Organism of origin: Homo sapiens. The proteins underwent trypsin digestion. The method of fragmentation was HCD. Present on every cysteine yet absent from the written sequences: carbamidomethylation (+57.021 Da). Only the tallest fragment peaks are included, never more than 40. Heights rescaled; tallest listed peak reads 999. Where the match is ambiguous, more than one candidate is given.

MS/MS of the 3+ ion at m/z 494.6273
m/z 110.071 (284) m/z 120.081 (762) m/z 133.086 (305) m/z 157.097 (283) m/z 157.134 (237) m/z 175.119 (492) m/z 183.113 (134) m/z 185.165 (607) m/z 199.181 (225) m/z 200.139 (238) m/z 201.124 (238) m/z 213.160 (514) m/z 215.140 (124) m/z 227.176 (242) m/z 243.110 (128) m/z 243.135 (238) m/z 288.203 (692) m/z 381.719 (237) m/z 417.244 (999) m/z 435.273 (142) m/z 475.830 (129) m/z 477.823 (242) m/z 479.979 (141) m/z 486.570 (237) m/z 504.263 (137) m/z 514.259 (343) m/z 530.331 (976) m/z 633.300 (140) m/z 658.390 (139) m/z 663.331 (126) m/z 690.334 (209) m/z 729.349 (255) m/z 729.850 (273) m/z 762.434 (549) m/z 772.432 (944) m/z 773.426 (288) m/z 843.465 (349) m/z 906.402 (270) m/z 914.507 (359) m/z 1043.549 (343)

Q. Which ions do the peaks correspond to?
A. 175.119 y1 +R; 288.203 y2 +L; 417.244 y3 +E; 530.331 y4 +I; 658.390 y5 +Q; 772.432 y7 +GG; 843.465 y8 +A; 914.507 y9 +A; 1043.549 y10 +E; 213.160 b2 +VL; 185.165 a2; 199.181 int. LI-28; 215.140 int. LE-28; 227.176 int. LI; 243.110 int. GGQ; 243.135 int. LE

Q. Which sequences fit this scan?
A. VLILEAAGGQIELR 99%

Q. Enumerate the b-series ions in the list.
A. b2.